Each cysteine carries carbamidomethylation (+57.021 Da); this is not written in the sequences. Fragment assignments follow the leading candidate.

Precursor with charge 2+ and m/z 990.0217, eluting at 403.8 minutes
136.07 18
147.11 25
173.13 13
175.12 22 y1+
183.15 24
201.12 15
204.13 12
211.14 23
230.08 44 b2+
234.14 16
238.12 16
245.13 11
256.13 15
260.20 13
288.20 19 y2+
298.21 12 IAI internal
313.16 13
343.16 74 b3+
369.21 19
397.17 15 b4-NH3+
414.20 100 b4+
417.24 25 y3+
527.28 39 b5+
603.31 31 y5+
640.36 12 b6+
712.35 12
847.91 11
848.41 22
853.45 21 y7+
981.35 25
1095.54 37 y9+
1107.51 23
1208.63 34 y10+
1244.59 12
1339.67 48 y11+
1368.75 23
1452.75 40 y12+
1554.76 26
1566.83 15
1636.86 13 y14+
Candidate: NDIAIIMINQHIADEIR
Posterior probability: 0.99
Mods: none
Formula: C85H143N25O27S
Monoisotopic mass: 1978.0306 Da
Mass error: -0.9 ppm
Share of listed intensity explained: 59%
Bonds covered: 12 of 16
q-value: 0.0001
Protein match: V-type proton ATPase subunit F (TRIADDRAFT_37267, B3RMB4)
Protein positions: 68-84
Measured neutral mass: 1978.029 Da

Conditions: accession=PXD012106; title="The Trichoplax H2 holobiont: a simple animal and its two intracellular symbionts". Species sampled: Trichoplax sp. H2. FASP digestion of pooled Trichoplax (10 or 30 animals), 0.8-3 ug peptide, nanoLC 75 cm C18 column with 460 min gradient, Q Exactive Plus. Sample details: material: whole animals. Protease: trypsin. Method used for fragmentation: HCD.